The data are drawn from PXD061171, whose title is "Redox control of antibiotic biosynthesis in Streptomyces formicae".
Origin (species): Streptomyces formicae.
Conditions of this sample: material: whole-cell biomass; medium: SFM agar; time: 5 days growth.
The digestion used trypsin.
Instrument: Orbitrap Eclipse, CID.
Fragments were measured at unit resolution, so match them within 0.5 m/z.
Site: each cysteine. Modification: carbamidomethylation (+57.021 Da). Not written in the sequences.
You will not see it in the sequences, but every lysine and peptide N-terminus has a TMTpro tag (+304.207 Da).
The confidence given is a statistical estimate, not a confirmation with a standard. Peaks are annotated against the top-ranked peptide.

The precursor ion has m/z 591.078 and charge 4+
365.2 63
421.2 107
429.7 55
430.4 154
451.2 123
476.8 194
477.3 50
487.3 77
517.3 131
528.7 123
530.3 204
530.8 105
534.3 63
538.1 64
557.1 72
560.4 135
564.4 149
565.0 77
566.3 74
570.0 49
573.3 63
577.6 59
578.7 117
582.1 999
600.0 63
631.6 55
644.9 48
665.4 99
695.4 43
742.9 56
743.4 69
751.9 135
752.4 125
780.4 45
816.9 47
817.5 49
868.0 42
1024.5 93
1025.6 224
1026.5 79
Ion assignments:
y2 564.4
b11^2 751.9
y1 451.2
y13^3 or y8-H2O^2 578.7
y3 665.4
b6^2 487.3
b4^2 365.2
y12^2 816.9
b12^2 780.4
Sequences that fit:
1. VSHTEDTITVDGHTIK (prob. 0.99)
Mods: only the fixed ones
Molecular formula: C90[13C]14H171N23[15N]4O34
Monoisotopic mass: 2360.2833 Da
Intensity explained: 19%
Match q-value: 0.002
Source protein: NAD-dependent glyceraldehyde-3-phosphate dehydrogenase (KY5_1871c, A0A291Q5A1)
Residues: 59-74
Taxon: Streptomyces formicae
Precursor neutral mass: 2360.283 Da
Residues whose order the peaks leave open: V1-T4, E5-D6, T7-D11